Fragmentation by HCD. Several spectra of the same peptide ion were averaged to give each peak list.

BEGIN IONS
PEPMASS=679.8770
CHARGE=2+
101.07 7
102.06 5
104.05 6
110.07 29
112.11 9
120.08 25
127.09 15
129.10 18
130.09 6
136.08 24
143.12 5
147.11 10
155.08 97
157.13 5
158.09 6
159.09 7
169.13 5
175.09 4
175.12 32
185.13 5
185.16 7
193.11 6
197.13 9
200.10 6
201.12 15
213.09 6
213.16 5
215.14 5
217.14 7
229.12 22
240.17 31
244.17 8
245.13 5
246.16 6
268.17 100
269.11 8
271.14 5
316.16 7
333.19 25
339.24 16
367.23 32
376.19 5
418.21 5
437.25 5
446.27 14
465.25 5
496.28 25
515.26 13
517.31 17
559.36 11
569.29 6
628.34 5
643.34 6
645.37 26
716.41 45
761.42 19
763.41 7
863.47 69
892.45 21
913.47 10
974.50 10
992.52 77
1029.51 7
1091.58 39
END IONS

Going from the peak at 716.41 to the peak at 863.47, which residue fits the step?
Delta = 147.06; match: phenylalanine (F) (residue mass 147.07).

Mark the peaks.
| m/z | ion |
|---|---|
| 147.11 | y1+ +K |
| 446.27 | y3+ +WL |
| 716.41 | y6+ +GNV |
| 863.47 | y7+ +F |
| 992.52 | y8+ +E |
| 1091.58 | y9+ +V |
| 268.17 | b3+ +GLP |
| 367.23 | b4+ +V |
| 496.28 | b5+ +E |
| 643.34 | b6+ +F |
| 913.47 | b9+ +GNV |
| 129.10 | y1-H2O+ |
| 130.09 | y1-NH3+ |
| 974.50 | y8-H2O+ |
| 143.12 | a2+ |
| 240.17 | a3+ |
| 339.24 | a4+ |
| 169.13 | internal-PV-CO |
| 197.13 | internal-PV |
| 201.12 | internal-VE-CO |
| 229.12 | internal-VE |
| 271.14 | internal-GNV |
| 376.19 | internal-VEF |
| 418.21 | internal-FGNV |
| 102.06 | imm. E |
| 120.08 | imm. F |
| 159.09 | imm. W |

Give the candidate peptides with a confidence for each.
GLPVEFGNVWLK
Conf.: 85%
Alternative assignments: GPLVEFGNVWLK 10%
The peaks leave doubt about the order of one residue pair.

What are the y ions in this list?
y1, y3, y6, y7, y8 and y9.

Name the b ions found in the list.
b3, b4, b5, b6 and b9.